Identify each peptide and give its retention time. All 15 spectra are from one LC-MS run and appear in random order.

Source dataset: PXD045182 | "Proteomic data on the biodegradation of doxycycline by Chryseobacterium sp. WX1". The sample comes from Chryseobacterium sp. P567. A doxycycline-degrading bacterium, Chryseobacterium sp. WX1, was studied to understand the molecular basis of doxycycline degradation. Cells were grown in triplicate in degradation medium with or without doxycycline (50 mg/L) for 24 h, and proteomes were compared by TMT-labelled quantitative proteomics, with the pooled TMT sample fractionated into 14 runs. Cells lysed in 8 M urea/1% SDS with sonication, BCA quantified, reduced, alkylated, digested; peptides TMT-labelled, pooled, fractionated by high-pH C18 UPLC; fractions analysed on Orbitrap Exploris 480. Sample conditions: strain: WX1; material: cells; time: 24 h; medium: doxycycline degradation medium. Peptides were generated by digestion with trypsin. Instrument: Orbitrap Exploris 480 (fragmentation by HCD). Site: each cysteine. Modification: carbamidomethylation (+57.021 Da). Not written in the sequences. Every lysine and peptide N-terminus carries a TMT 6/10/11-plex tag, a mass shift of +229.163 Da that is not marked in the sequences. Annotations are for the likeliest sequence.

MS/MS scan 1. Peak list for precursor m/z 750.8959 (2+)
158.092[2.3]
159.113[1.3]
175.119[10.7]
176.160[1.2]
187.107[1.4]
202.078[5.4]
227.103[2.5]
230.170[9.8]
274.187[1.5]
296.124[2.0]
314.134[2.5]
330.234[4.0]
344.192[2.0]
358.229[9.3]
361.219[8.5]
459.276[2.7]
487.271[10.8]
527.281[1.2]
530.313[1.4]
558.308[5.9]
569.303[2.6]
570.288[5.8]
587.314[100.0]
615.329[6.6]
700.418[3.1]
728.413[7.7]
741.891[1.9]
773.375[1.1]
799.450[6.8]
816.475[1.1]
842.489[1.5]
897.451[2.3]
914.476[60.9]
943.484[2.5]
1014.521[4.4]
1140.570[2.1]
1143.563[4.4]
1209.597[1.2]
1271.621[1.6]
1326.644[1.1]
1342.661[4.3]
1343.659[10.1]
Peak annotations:
y5: 587.314
b7: 914.476
b2: 487.271
y1: 175.119
whole tag: 230.170
b1: 358.229
y3: 361.219
b5: 728.413
b6: 799.450
b4: 615.329
b3: 558.308
y5-NH3: 570.288
y10: 1014.521
y11: 1143.563
a1: 330.234
a5: 700.418
a2: 459.276
y5-H2O: 569.303
int(PE): 227.103
y9: 943.484
int(PES): 314.134
y1-NH3: 158.092
b7-NH3: 897.451
b9: 1140.570
y3-NH3: 344.192
int(PES-H2O): 296.124
precursor-H2O++: 741.891
y2: 274.187
a3: 530.313
int(SV): 187.107
int(SV-CO): 159.113
b10-H2O: 1209.597
y7: 773.375
Match: QEAGLADPESVR
Probability correct: 0.99
Retention time: 19.1 min

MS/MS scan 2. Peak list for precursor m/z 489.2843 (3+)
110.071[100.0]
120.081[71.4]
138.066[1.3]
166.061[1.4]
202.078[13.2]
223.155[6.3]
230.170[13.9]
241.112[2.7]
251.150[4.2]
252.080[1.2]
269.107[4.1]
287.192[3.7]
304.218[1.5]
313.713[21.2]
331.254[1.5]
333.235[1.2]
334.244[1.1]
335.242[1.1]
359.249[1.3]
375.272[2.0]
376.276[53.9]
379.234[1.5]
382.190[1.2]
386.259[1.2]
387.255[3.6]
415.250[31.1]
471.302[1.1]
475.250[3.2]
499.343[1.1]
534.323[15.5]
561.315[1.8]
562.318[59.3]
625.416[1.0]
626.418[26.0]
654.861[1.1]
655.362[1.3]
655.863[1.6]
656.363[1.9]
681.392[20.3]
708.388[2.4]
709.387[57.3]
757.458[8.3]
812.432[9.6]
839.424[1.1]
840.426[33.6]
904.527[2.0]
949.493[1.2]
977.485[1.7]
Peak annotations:
imm H: 110.071
imm F: 120.081
b3: 562.318
b4: 709.387
y1: 376.276
b5: 840.426
b2: 415.250
y3: 626.418
y3++: 313.713
a4: 681.392
a3: 534.323
whole tag: 230.170
a5: 812.432
y4: 757.458
int(HL-CO): 223.155
int(HL): 251.150
int(MH): 269.107
b1: 287.192
a2: 387.255
int(MH-CO): 241.112
y5: 904.527
b6: 977.485
y4++: 379.234
y1-NH3: 359.249
int(MHL): 382.190
a6: 949.493
Match: GQFFMHLK
Probability correct: 0.99
Retention time: 32.9 min

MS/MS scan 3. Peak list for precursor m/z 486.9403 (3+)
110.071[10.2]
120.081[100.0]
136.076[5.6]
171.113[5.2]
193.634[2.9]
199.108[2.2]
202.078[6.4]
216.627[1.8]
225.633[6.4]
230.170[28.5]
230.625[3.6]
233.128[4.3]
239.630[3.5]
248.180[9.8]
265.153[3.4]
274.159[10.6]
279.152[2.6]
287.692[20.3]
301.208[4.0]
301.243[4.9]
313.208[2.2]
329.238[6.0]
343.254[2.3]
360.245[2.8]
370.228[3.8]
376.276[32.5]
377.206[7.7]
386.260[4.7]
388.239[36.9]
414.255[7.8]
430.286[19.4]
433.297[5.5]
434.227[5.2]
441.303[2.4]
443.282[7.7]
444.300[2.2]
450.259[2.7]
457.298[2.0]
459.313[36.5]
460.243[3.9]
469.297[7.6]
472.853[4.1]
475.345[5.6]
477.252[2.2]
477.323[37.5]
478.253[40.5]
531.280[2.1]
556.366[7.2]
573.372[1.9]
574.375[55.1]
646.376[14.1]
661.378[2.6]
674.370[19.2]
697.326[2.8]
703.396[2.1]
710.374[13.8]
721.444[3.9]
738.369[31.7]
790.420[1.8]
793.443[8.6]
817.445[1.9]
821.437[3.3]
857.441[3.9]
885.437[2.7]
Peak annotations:
imm F: 120.081
y3: 574.375
b2: 478.253
y2: 477.323
y2-H2O: 459.313
y1: 376.276
b4: 738.369
whole tag: 230.170
y3++: 287.692
b4-CH4SO: 674.370
a4: 710.374
b2-CH4SO: 414.255
b1: 377.206
y3-H2O: 556.366
imm Y: 136.076
int(TP-CO): 171.113
y4: 721.444
a5: 857.441
b2-H2O: 460.243
b5-CH4SO: 821.437
b5: 885.437
a2: 450.259
int(TP): 199.108
Match: M[Oxidation]TPYFPTK
Probability correct: 0.99
Retention time: 28.6 min

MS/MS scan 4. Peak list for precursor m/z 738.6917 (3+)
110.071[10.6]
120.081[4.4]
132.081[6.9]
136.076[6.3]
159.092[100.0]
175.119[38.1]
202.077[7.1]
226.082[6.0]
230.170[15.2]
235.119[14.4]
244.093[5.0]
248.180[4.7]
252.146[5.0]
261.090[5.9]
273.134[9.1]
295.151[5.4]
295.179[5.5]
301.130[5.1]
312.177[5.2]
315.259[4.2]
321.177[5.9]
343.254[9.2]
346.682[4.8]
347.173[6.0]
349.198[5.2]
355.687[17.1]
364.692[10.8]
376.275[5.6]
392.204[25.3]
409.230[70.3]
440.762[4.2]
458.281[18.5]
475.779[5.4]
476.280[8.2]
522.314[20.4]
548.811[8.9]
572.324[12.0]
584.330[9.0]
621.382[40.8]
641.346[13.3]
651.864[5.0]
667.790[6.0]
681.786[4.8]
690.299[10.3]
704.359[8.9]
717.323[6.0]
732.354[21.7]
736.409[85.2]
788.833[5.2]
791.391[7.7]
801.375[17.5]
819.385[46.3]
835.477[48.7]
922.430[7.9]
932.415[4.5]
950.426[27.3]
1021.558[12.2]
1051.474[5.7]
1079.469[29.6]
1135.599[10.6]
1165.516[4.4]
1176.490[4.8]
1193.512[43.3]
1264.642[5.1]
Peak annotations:
imm W: 159.092
y6: 736.409
y3: 409.230
y7: 835.477
b5: 819.385
b8: 1193.512
y5: 621.382
y1: 175.119
b7: 1079.469
b6: 950.426
y3-NH3: 392.204
b4: 732.354
y4: 522.314
b2: 458.281
b5-H2O: 801.375
whole tag: 230.170
int(PH): 235.119
y8: 1021.558
b3: 572.324
y9: 1135.599
imm H: 110.071
b1: 343.254
int(NW-CO): 273.134
a4: 704.359
a6: 922.430
a5: 791.391
int(EN-H2O): 226.082
int(ME): 261.090
a7: 1051.474
y2-NH3: 295.151
y2: 312.177
int(NW): 301.130
y10: 1264.642
int(EN): 244.093
b8-NH3: 1176.490
b6-H2O: 932.415
a8: 1165.516
a1: 315.259
Match: IDNCSMENWVDVIPHR
Probability correct: 0.99
Retention time: 37.8 min

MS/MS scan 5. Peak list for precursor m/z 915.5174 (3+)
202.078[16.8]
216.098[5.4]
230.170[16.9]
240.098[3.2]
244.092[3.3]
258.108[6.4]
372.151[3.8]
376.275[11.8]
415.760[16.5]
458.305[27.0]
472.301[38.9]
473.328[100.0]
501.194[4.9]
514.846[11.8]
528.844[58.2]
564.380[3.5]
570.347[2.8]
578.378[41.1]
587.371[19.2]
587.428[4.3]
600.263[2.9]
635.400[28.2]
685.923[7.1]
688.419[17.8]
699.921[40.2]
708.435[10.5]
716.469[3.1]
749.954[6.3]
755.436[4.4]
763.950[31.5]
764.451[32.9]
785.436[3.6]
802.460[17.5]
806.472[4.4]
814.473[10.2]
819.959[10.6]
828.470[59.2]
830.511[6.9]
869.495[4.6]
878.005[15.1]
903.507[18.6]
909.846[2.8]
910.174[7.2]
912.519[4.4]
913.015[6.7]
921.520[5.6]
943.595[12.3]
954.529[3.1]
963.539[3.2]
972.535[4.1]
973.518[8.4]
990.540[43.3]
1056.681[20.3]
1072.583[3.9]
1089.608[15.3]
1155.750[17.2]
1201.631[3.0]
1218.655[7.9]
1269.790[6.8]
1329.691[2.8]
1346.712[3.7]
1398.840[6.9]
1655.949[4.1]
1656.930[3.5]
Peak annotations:
y2: 473.328
b10++: 828.470
b5++: 528.844
y7: 990.540
b6++: 578.378
b8++: 699.921
b4++: 472.301
b9++ isotope: 764.451
b9++: 763.950
b7++: 635.400
b5: 1056.681
y3: 587.371
y6: 903.507
y4: 688.419
y5: 802.460
b6: 1155.750
whole tag: 230.170
b3++: 415.760
y8: 1089.608
b11++: 878.005
b4: 943.595
y1: 376.275
b10-NH3++: 819.959
y7-NH3: 973.518
y9: 1218.655
precursor-NH3+++ isotope: 910.174
b8: 1398.840
b3: 830.511
b7: 1269.790
b12-NH3++: 913.015
int(EQ): 258.108
b12++: 921.520
int(TN): 216.098
int(NEQE): 501.194
b11-NH3++: 869.495
b12-H2O++: 912.519
b9-NH3++: 755.436
b1: 587.428
b10: 1655.949
y7-H2O: 972.535
y8-NH3: 1072.583
int(NEQ): 372.151
y10: 1346.712
y5-NH3: 785.436
int(EN): 244.092
int(EQ-H2O): 240.098
b13-NH3++: 963.539
b2: 716.469
y9-NH3: 1201.631
precursor-NH3+++: 909.846
y3-NH3: 570.347
y10-NH3: 1329.691
Match: KENIIVNEQEVSTNTNPK
Probability correct: 0.99
Retention time: 26.2 min

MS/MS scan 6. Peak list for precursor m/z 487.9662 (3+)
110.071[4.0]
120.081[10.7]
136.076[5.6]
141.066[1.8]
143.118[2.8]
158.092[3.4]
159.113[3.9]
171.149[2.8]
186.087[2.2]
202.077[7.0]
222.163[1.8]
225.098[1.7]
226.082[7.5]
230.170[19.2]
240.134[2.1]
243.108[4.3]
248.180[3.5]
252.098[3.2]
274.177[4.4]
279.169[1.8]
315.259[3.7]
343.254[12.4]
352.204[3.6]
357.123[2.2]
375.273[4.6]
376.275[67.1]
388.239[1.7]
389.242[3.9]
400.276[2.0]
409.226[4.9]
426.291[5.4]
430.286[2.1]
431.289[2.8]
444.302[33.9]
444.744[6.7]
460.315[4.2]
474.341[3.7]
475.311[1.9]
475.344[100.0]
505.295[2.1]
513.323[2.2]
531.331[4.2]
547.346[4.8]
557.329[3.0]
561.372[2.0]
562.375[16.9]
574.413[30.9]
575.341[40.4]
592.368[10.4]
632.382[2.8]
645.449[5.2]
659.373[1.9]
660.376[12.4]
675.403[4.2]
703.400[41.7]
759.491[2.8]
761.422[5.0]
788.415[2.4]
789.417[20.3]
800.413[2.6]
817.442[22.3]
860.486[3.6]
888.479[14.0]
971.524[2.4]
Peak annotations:
y2: 475.344
y1: 376.275
b4: 703.400
b3: 575.341
b2: 444.302
y3: 574.413
b5: 817.442
whole tag: 230.170
b6: 888.479
b1: 343.254
b2-H2O: 426.291
y4: 645.449
a3: 547.346
int(QN): 243.108
a4: 675.403
a1: 315.259
a6: 860.486
int(NA-CO): 158.092
b3-H2O: 557.329
y5: 759.491
b5-NH3: 800.413
int(NA): 186.087
Match: ITMQNAVVK
Probability correct: 0.99
Retention time: 28.6 min

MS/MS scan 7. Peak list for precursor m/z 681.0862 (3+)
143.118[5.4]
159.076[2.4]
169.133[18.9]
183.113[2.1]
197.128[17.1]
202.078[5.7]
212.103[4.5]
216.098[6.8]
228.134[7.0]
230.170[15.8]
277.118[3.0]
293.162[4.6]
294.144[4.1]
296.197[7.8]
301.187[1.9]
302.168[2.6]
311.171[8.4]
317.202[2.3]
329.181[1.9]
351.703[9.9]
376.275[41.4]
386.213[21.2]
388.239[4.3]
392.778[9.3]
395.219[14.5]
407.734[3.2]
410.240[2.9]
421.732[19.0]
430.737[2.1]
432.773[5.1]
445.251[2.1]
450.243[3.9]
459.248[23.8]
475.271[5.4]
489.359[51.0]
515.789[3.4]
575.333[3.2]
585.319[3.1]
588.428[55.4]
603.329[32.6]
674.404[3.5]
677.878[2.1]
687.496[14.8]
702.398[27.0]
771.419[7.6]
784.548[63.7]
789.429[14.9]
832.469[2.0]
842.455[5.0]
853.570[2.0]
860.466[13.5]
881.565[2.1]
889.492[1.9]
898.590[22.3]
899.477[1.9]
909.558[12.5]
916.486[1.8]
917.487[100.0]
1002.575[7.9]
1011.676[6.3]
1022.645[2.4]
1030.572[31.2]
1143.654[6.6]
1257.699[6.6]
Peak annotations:
b8: 917.487
y5: 784.548
y3: 588.428
y2: 489.359
y1: 376.275
b4: 603.329
b9: 1030.572
b5: 702.398
y6: 898.590
int(PV-CO): 169.133
int(PV): 197.128
whole tag: 230.170
b6: 789.429
y4: 687.496
b7: 860.466
y5++: 392.778
int(NPV): 311.171
a9: 1002.575
int(PVV): 296.197
b6-H2O: 771.419
int(QV): 228.134
int(SQ): 216.098
b11: 1257.699
b10: 1143.654
y7: 1011.676
b3: 475.271
b7-H2O: 842.455
int(NP): 212.103
b2: 388.239
a5: 674.404
a4: 575.333
b4-H2O: 585.319
int(NPVV): 410.240
int(AS): 159.076
b1: 317.202
y6-NH3: 881.565
a7: 832.469
a8: 889.492
b8-H2O: 899.477
int(SAGI): 329.181
Match: SASQVSAGIINPVVLK
Probability correct: 0.99
Retention time: 37.5 min

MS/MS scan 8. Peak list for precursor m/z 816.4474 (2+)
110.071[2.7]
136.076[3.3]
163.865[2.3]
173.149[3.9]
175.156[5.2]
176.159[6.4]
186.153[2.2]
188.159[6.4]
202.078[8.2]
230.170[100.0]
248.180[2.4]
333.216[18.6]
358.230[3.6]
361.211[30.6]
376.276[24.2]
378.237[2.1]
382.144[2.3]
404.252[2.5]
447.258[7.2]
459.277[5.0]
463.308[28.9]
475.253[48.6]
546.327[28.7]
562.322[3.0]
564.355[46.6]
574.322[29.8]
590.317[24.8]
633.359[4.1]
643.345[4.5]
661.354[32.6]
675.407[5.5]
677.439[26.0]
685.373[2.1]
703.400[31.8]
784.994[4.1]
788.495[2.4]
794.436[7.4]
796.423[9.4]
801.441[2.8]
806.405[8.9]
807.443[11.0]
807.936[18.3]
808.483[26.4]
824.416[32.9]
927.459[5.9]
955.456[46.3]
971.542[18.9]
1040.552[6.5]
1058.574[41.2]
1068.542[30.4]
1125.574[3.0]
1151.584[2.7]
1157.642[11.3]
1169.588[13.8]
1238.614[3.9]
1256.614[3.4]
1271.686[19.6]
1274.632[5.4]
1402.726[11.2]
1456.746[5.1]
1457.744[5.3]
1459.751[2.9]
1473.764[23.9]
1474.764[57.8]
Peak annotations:
whole tag: 230.170
b2: 475.253
y3: 564.355
b6: 955.456
y7: 1058.574
b5: 824.416
b4: 661.354
b1: 361.211
b7: 1068.542
b3: 574.322
y2: 463.308
a3: 546.327
y5: 808.483
y4: 677.439
y1: 376.276
y9: 1271.686
y6: 971.542
a1: 333.216
precursor-NH3++: 807.936
b8: 1169.588
y8: 1157.642
precursor-H2O++: 807.443
a5: 796.423
b5-H2O: 806.405
a2: 447.258
a7: 1040.552
a6: 927.459
b4-H2O: 643.345
a4: 633.359
b9-H2O: 1238.614
b9: 1256.614
imm Y: 136.076
b8-H2O: 1151.584
int(SYM): 382.144
Match: MNVSYMITSK
Probability correct: 0.99
Retention time: 34.3 min

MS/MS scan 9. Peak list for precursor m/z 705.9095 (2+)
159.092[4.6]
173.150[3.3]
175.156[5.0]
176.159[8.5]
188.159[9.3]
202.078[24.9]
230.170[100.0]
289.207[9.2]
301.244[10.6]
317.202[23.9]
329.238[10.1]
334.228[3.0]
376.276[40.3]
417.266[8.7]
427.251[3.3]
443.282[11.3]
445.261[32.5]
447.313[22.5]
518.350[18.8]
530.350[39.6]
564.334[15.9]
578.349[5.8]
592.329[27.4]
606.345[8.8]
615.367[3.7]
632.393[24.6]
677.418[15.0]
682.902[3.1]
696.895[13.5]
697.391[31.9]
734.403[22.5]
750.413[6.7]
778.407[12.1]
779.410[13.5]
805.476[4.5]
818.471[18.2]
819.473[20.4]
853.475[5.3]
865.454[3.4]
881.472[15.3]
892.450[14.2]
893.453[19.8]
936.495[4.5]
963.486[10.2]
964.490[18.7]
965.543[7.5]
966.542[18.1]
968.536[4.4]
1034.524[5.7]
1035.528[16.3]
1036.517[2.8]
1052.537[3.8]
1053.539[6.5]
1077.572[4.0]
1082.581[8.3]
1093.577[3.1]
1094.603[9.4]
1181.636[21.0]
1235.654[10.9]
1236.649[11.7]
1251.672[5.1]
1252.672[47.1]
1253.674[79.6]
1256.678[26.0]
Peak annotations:
whole tag: 230.170
y1: 376.276
y3: 530.350
precursor-NH3++: 697.391
b4: 734.403
b5: 881.472
y4: 677.418
b2: 443.282
a1: 301.244
b1: 329.238
b3: 606.345
y7: 1082.581
a3: 578.349
a5: 853.475
y5: 805.476
y6: 968.536
Match: VNYQFPGK
Probability correct: 0.99
Retention time: 29.0 min

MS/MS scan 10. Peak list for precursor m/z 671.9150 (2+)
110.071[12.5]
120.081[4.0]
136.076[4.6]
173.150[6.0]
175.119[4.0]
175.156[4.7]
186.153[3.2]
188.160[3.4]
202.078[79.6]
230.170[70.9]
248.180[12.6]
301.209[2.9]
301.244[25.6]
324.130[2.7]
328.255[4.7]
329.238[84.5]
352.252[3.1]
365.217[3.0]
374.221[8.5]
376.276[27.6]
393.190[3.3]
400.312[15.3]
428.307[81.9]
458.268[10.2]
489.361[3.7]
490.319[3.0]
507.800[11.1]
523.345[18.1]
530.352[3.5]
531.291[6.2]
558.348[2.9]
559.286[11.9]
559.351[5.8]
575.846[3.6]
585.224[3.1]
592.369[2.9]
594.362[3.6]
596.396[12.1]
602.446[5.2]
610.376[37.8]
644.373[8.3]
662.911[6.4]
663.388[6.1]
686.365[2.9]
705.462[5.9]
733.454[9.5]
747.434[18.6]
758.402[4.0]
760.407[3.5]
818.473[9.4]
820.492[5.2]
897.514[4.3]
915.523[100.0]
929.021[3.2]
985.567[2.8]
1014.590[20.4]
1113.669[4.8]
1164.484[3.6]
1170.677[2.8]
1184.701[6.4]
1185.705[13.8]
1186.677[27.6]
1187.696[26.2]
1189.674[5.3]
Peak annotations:
y6: 915.523
b1: 329.238
b2: 428.307
whole tag: 230.170
y3: 610.376
y1: 376.276
a1: 301.244
y7: 1014.590
y4: 747.434
y2: 523.345
a2: 400.312
imm H: 110.071
b4: 596.396
y7++: 507.800
y6++: 458.268
b5: 733.454
y5: 818.473
y4++: 374.221
precursor-H2O++: 662.911
a5: 705.462
b6: 820.492
y6-H2O: 897.514
imm F: 120.081
int(PAHS): 393.190
y4-H2O++: 365.217
y3-H2O: 592.369
Match: VVPAHSFK
Probability correct: 0.99
Retention time: 21.8 min

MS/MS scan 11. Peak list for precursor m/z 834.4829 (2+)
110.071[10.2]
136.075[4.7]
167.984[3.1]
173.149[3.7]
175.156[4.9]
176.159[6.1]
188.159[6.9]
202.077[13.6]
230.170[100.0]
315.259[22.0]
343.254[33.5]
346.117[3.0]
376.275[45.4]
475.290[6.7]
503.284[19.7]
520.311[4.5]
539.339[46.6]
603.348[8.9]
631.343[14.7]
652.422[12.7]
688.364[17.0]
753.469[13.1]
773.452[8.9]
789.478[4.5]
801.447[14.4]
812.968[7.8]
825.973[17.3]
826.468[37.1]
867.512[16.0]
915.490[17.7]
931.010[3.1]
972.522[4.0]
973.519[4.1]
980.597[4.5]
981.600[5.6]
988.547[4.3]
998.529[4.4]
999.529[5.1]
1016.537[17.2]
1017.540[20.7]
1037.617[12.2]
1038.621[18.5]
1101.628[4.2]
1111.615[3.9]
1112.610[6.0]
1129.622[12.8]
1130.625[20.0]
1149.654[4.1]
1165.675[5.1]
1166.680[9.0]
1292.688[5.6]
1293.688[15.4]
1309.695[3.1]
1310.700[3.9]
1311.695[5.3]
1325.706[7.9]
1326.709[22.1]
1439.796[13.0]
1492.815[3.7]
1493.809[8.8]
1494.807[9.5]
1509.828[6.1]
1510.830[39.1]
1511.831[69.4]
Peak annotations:
whole tag: 230.170
y2: 539.339
y1: 376.275
b1: 343.254
a1: 315.259
b7 isotope: 1017.540
b2: 503.284
b6: 915.490
precursor-NH3++: 825.973
b7: 1016.537
b4: 688.364
y5: 867.512
b3: 631.343
b5: 801.447
y4: 753.469
b8: 1129.622
y3: 652.422
y7: 1037.617
a3: 603.348
a5: 773.452
y9: 1325.706
a2: 475.290
b9: 1292.688
y6 isotope: 981.600
y8: 1165.675
b7-H2O isotope: 999.529
imm Y: 136.075
y6: 980.597
b7-H2O: 998.529
a7: 988.547
a8: 1101.628
b8-H2O: 1111.615
int(CQG): 346.117
Match: LCQGLNTIYK
Probability correct: 0.99
Retention time: 32.1 min

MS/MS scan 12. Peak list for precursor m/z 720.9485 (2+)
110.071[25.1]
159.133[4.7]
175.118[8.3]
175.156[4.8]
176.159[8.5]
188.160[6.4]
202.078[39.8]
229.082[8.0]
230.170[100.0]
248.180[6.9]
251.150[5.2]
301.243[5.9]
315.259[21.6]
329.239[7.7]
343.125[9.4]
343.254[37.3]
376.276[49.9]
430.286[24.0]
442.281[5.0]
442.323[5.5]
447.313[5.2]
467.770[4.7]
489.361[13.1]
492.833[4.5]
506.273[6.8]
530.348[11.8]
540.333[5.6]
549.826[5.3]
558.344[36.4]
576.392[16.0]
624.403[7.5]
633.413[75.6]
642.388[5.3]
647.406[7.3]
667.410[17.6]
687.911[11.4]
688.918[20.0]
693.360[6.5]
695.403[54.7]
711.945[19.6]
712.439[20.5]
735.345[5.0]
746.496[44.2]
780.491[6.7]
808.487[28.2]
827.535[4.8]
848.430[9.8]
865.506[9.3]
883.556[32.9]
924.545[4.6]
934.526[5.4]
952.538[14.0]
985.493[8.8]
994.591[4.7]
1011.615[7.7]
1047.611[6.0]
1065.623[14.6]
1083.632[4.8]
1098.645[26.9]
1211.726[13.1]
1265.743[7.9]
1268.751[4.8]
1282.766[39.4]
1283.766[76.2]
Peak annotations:
whole tag: 230.170
y4: 633.413
b4: 695.403
y1: 376.276
y5: 746.496
b1: 343.254
b3: 558.344
y6: 883.556
b5: 808.487
y8: 1098.645
imm H: 110.071
b2: 430.286
a1: 315.259
precursor-NH3++: 712.439
precursor-H2O++: 711.945
a4: 667.410
y3: 576.392
b8: 1065.623
b7: 952.538
y2: 489.361
a3: 530.348
b6: 865.506
y7: 1011.615
a5: 780.491
b8-H2O: 1047.611
b3-H2O: 540.333
b7-H2O: 934.526
y8++: 549.826
int(HL): 251.150
y6++: 442.281
y7-NH3: 994.591
b7-H2O++: 467.770
a7: 924.545
Match: LSQHLGSIK
Probability correct: 0.99
Retention time: 23.5 min

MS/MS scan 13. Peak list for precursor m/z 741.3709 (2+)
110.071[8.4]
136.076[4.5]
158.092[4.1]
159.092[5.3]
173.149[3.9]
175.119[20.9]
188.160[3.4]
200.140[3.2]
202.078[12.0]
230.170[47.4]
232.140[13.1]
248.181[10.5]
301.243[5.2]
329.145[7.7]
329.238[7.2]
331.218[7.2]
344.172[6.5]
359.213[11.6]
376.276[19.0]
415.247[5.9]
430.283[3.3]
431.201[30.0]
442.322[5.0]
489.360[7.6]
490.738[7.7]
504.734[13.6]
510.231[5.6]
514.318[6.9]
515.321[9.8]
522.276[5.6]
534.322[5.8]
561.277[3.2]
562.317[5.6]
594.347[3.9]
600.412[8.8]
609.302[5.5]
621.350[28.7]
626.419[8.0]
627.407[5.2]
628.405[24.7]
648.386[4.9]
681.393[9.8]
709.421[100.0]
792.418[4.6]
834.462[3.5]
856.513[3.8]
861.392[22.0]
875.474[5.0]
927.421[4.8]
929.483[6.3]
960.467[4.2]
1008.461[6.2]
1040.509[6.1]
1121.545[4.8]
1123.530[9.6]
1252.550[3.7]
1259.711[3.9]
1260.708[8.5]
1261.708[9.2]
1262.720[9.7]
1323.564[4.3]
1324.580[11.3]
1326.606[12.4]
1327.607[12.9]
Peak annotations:
whole tag: 230.170
b5++: 431.201
y4: 621.350
b5: 861.392
y1: 175.119
b6++: 504.734
b1: 359.213
y8: 1123.530
imm H: 110.071
a1: 331.218
y2-NH3: 344.172
b6: 1008.461
b2: 522.276
b3: 609.302
imm W: 159.092
b7: 1121.545
imm Y: 136.076
y7: 960.467
y1-NH3: 158.092
b7++: 561.277
Match: EYSHDFLWR
Probability correct: 0.99
Retention time: 28.5 min

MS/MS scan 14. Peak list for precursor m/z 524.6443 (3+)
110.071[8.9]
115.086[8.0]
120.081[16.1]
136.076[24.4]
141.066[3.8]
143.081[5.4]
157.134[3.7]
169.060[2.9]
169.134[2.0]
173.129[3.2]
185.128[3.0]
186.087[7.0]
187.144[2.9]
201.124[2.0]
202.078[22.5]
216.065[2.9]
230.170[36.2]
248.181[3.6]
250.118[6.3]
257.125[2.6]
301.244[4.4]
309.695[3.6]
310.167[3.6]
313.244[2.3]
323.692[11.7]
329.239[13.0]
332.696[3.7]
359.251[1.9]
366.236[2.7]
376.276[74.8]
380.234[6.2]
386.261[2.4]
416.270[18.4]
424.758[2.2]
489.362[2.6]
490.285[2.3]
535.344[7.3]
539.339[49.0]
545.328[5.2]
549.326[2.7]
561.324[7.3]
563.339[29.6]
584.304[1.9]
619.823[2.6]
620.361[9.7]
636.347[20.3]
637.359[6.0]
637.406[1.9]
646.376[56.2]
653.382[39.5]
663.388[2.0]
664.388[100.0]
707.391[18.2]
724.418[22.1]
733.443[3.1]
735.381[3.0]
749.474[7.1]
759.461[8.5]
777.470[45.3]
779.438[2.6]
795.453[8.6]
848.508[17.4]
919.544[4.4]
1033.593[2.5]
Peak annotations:
b4: 664.388
y1: 376.276
b4-H2O: 646.376
y2: 539.339
b5: 777.470
y3: 653.382
whole tag: 230.170
b3: 563.339
imm Y: 136.076
y4: 724.418
b2: 416.270
y4-NH3: 707.391
b6: 848.508
imm F: 120.081
b1: 329.239
y5: 795.453
b5-H2O: 759.461
int(AA-CO): 115.086
a3: 535.344
a5: 749.474
int(AN): 186.087
int(AA): 143.081
b3-H2O: 545.328
b7: 919.544
a1: 301.244
int(LA-CO): 157.134
int(LA): 185.128
int(AAN): 257.125
b8: 1033.593
y1-NH3: 359.251
Match: VSFTLAANYK
Probability correct: 0.99
Retention time: 35.2 min

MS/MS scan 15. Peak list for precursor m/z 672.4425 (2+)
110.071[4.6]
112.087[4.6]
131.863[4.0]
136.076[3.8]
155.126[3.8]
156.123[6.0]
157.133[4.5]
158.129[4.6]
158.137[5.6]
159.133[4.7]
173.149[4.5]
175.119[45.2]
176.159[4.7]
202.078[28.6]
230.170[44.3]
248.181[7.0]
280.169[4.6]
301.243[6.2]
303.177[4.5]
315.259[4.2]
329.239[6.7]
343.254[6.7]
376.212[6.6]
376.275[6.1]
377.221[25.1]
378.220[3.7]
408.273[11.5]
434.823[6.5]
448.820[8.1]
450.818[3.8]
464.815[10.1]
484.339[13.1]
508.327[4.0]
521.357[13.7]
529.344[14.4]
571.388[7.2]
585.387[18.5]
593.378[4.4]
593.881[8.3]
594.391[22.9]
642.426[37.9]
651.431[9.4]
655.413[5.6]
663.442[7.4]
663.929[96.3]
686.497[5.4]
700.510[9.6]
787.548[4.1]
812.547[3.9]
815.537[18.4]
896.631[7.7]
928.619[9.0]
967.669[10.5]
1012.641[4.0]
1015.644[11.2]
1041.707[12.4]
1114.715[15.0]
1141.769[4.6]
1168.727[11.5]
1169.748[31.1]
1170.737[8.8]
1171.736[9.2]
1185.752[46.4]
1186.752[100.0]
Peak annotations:
precursor-NH3++: 663.929
y1: 175.119
whole tag: 230.170
b6++: 585.387
b3: 815.537
y4: 529.344
b5++: 521.357
b5: 1041.707
y6: 1015.644
b4++: 464.815
b4: 928.619
precursor-H2O++: 663.442
b1: 329.239
a1: 301.243
b2: 686.497
imm R-NH3: 112.087
y2: 303.177
a3: 787.548
y6++: 508.327
Match: VKEILQR
Probability correct: 0.95
Retention time: 23.7 min